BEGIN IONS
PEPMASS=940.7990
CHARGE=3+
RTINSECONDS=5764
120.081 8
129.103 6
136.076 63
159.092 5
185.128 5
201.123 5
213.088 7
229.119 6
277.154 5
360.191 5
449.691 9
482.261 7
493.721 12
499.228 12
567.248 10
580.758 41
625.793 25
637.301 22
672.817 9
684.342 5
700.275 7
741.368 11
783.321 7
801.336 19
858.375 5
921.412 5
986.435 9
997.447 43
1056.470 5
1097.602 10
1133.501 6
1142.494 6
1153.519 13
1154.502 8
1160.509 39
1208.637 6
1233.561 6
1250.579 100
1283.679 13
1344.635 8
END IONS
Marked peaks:
684.342 y6
741.368 y7
1056.470 y10
1153.519 y11
1250.579 y12
625.793 y12^2+
700.275 b7
801.336 b8
997.447 b10
1160.509 b11
1344.635 b13
1233.561 y12-17
783.321 b8-18
1142.494 b11-18
185.128 int. LA
213.088 int. PD
277.154 int. YL
360.191 int. PVY
120.081 imm F
136.076 imm Y
Sequences that fit: {"SPEEGAETPVYLALLPPDAEGPHGQFV": "strong, 85%"}
PTMs: none
Molecular formula: C128H190N30O42
Theoretical neutral mass: 2819.3654 Da
Mass error: +3.5 ppm
Taxon: Homo sapiens
Measured neutral mass: 2819.375 Da
Order taken from the database: S1-E7, P9-V10, L12-A13, D18-E20, P22-V27

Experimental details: The sample was taken from Homo sapiens. Recorded for this sample: material: liver tissue; method: LC-MS/MS, Q Exactive HF. Peptide fragmentation: HCD.